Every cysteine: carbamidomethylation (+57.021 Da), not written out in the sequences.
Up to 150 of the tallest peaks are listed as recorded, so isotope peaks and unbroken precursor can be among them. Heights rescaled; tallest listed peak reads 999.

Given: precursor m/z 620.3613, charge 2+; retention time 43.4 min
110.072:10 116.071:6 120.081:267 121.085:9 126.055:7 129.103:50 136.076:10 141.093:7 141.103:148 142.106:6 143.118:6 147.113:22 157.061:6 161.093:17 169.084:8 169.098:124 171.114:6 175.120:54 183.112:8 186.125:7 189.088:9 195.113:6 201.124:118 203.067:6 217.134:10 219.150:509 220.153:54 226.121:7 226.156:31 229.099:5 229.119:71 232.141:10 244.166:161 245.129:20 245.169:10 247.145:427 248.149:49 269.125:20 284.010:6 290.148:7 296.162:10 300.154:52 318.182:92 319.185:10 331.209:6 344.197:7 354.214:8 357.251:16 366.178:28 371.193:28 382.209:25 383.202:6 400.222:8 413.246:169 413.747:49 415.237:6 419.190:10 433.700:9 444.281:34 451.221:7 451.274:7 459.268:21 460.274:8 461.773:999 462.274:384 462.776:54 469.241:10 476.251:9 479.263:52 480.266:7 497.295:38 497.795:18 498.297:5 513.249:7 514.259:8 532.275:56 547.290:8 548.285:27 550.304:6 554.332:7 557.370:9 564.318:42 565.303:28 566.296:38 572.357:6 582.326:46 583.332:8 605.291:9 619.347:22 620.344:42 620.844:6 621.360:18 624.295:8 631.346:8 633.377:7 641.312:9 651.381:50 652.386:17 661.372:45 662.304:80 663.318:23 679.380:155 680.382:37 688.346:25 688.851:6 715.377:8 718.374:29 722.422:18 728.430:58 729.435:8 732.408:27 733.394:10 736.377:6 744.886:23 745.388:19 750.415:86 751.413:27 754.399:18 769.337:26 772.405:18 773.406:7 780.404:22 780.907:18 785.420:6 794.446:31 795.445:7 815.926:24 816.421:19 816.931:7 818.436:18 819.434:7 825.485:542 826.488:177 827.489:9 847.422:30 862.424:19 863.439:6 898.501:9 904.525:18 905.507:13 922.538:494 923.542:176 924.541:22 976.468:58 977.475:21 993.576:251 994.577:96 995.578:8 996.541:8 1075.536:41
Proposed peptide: FVAPPGNISLPK
ID confidence: near certain, 99%
Close rivals: none found
Chemical formula: C59H94N14O15; Precursor mass error: +4.6 ppm; Explained intensity: 76%; Bonds covered: 9 of 11; Source protein: Glutamyl-tRNA(Gln) amidotransferase subunit C, mitochondrial (GATC, O43716); Neutral mass: 1238.708 Da; Stretches of unproven order: F1-V2, G6-N7
Matched peaks:
120.081 → F immonium
121.085 → F immonium isotope
129.103 → y1-H2O
141.103 → int AP-CO
142.106 → int AP-CO isotope
143.118 → int VA-CO
147.113 → y1
169.098 → int AP
171.114 → int VA
183.112 → int IS-H2O
195.113 → int PP
201.124 → int IS
219.150 → a2
220.153 → a2 isotope
226.156 → y2-H2O
244.166 → y2
245.169 → y2 isotope
247.145 → b2
248.149 → b2 isotope
269.125 → int PGN
318.182 → b3
319.185 → b3 isotope
357.251 → y3
366.178 → int PPGN
382.209 → int PGNI
413.246 → y8++
413.747 → y8++ isotope
415.237 → b4
444.281 → y4
461.773 → y9++
462.274 → y9++ isotope
462.776 → y9++ 2nd isotope
469.241 → int PGNIS
479.263 → int PPGNI
480.266 → int PPGNI isotope
497.295 → y10++
497.795 → y10++ isotope
498.297 → y10++ 2nd isotope
557.370 → y5
566.296 → int PPGNIS
582.326 → int PGNISL
583.332 → int PGNISL isotope
728.430 → y7
729.435 → y7 isotope
825.485 → y8
826.488 → y8 isotope
827.489 → y8 2nd isotope
904.525 → y9-H2O
905.507 → y9-NH3
922.538 → y9
923.542 → y9 isotope
924.541 → y9 2nd isotope
993.576 → y10
994.577 → y10 isotope
995.578 → y10 2nd isotope

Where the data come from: Sample species: Homo sapiens. Fragmentation: HCD.